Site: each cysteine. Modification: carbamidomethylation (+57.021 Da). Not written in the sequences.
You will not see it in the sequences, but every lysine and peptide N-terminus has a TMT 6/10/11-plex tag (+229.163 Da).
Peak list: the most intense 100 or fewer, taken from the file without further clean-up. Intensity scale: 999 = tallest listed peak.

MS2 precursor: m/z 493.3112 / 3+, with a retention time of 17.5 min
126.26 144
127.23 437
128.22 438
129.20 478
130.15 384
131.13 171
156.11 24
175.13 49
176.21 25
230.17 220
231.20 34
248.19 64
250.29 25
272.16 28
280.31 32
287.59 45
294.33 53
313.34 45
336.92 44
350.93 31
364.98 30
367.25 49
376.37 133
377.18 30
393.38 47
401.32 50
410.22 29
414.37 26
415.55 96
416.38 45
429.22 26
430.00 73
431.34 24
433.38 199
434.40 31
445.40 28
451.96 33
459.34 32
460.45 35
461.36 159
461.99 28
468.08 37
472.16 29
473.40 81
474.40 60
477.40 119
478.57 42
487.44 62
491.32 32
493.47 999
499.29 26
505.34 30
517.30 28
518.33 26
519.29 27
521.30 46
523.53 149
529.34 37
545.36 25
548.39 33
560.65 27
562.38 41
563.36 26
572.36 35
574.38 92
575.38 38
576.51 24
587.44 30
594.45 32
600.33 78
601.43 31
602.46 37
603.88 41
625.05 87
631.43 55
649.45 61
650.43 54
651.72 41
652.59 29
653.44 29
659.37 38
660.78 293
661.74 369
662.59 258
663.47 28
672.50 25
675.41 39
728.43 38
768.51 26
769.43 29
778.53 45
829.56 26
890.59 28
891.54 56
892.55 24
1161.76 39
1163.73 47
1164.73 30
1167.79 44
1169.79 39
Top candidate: KLETDGK (99%)
Elemental formula: C57[13C]12H119N12[15N]3O19
Mass error: -0.2 ppm
Matched intensity: 12%
Bond coverage: 6 of 6
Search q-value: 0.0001
Protein match: Protein SPT2 homolog (SPTY2D1, Q68D10)
Protein positions: 216-222
Protein's organism: Homo sapiens
Ions assigned:
  376.37 y(1)
  433.38 y(2)
  548.39 y(3)
  649.45 y(4)
  778.53 y(5)
  891.54 y(6)
  587.44 b(1)
  294.33 b(1)++
  350.93 b(2)++
  829.56 b(3)
  523.53 b(5)++
  672.50 a(2)
  487.44 p-H2O+++
  377.18 y(1) isotope
  434.40 y(2) isotope
  892.55 y(6) isotope

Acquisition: The analysed material came from Homo sapiens. The protease here was trypsin. Fragment spectra were generated by HCD and measured on Orbitrap Fusion. Expect fragment mass errors of up to 0.5 m/z.